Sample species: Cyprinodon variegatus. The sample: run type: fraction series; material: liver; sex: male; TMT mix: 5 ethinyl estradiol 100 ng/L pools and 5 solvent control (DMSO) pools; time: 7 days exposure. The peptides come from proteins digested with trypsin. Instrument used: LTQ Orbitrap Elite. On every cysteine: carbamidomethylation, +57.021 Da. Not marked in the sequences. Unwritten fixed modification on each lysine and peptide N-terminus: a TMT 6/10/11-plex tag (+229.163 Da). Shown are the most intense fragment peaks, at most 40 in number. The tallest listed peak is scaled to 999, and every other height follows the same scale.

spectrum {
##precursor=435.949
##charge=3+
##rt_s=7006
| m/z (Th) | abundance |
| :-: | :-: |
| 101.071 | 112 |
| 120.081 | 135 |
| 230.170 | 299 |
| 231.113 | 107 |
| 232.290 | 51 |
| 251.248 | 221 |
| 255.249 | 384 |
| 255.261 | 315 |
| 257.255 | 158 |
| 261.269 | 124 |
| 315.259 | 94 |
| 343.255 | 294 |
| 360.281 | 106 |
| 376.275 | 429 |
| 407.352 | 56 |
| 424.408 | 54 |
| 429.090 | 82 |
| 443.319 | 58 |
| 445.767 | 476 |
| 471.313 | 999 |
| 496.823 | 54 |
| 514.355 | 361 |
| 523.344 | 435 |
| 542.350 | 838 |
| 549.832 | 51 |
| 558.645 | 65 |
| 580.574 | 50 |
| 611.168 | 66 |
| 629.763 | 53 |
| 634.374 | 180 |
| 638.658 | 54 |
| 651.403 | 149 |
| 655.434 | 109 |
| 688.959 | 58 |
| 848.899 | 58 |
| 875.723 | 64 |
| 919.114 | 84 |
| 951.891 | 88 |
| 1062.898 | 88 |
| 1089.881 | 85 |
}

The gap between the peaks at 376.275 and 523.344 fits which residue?
It works out to 147.069, which fits phenylalanine (F) (residue mass 147.068).

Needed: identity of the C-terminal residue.
Lysine (K)

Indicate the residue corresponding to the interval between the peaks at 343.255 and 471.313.
Difference 128.058, in line with glutamine (Q) (residue mass 128.059).

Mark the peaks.
376.275 -> y1 +K, 523.344 -> y2 +F, 651.403 -> y3 +Q, 343.255 -> b1 +L, 471.313 -> b2 +Q, 542.350 -> b3 +A, 655.434 -> b4 +I, 634.374 -> y3-NH3, 315.259 -> a1, 443.319 -> a2, 514.355 -> a3, 101.071 -> imm Q, 120.081 -> imm F, 230.170 -> intact tag

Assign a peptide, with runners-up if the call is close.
{"LQAIQFK": "high"}

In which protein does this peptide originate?
Short-chain specific acyl-CoA dehydrogenase, mitochondrial (A0A3Q2CNT5), residues 306 to 312; it is shared, with other genes numbering 1.

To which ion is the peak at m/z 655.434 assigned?
Identity of m/z 655.434: b4 - the first 4 residues (LQAI), charge 1+.

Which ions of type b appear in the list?
b1, b2, b3 and b4.